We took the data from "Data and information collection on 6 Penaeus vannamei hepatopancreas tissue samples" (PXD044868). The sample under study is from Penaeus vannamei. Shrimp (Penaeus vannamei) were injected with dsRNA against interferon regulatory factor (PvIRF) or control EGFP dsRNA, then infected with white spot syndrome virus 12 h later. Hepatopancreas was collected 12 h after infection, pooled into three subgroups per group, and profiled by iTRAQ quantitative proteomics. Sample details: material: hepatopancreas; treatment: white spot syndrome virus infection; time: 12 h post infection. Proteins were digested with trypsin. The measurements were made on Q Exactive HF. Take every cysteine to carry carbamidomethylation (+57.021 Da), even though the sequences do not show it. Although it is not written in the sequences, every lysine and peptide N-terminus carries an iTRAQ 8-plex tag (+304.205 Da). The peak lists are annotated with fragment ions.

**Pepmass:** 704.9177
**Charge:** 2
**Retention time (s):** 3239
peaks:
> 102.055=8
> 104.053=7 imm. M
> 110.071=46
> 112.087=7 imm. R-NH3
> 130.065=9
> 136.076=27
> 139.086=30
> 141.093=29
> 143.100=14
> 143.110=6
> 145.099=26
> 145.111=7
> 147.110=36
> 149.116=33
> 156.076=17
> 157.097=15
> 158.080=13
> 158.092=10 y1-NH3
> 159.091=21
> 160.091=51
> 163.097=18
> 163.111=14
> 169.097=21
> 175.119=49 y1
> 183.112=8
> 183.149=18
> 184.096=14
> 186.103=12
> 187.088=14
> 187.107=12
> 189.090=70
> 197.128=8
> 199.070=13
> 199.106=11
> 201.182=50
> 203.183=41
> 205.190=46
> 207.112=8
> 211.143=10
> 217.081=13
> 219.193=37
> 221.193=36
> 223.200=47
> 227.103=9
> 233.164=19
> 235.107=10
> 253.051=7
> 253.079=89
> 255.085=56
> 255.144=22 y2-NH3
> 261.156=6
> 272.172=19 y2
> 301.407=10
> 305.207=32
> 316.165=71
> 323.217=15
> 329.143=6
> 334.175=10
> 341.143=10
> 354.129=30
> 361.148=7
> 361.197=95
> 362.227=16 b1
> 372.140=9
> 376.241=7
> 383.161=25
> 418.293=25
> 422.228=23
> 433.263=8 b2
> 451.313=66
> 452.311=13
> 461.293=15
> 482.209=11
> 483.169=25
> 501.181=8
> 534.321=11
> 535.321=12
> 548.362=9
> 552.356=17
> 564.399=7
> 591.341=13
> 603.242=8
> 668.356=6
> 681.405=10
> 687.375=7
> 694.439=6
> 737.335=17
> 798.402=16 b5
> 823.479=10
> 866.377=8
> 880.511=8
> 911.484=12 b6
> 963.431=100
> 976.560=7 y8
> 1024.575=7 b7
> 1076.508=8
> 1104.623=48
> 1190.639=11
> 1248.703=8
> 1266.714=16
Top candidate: GASMFILLPR (0.85); or other (0.15)
Mods: only the fixed ones
Chemical formula: C58[13C]7H109N16[15N]O15S
Precursor mass error: -0.5 ppm
Specificity: one end was not made by the enzyme
Order not shown by the fragments: S3-F5